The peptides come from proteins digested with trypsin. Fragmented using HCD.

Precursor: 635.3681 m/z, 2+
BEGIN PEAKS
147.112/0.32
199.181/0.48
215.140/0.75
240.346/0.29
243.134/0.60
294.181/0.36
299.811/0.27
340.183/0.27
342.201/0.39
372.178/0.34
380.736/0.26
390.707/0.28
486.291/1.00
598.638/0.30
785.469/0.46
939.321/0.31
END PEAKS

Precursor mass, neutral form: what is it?
Take the m/z, subtract 1.00728, multiply what remains by 2, and you get 1268.722 Da.

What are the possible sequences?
{"IEELLSVPLEK": "99%"}

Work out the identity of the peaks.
{"y_4": 486.291, "a_2": 215.140, "b_2": 243.134, "y_7": 785.469, "b_3": 372.178, "y_1": 147.112, "internal PLE": 340.183}

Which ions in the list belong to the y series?
y1, y4 and y7.

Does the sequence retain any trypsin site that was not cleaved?
No missed cleavages.